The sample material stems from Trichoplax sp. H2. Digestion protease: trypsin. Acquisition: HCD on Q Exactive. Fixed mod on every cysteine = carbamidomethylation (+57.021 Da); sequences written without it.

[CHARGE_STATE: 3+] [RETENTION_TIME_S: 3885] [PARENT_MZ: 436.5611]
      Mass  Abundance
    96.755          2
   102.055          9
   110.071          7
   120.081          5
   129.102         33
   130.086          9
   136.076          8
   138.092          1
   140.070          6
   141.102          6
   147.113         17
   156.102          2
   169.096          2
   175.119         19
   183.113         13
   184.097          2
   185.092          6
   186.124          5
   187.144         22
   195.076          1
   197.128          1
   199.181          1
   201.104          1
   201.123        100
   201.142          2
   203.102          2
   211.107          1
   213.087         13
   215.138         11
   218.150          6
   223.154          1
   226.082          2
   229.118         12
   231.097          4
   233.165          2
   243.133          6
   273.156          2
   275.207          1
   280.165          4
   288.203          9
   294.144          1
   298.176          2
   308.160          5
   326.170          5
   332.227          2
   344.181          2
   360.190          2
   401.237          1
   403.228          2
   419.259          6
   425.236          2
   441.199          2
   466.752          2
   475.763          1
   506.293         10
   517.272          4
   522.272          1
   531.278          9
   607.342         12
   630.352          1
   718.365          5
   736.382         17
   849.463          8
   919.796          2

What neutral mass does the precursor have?
The m/z less the proton mass (1.00728), all multiplied by 3, is 1306.661 Da.

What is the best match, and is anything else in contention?
DLETIETSSGKK (confidence 0.99)

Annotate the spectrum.
102.055 is immonium E | 129.102 is y1-H2O | 130.086 is y1-NH3 | 147.113 is y1 | 186.124 is GK internal | 187.144 is TI-CO internal | 197.128 is TI-H2O internal | 201.123 is a2 | 203.102 is ET-CO internal | 211.107 is b2-H2O | 213.087 is ET-H2O internal | 215.138 is TI internal | 229.118 is b2 | 231.097 is ET internal | 243.133 is LE internal | 273.156 is SGK internal | 275.207 is y2 | 326.170 is LET-H2O internal | 332.227 is y3 | 344.181 is LET internal | 360.190 is SSGK internal | 419.259 is y4 | 425.236 is y8²⁺ | 441.199 is b4-H2O | 466.752 is y9-H2O²⁺ | 475.763 is y9²⁺ | 506.293 is y5 | 531.278 is y10-H2O²⁺ | 607.342 is y6 | 718.365 is y7-H2O | 736.382 is y7 | 849.463 is y8

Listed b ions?
b2.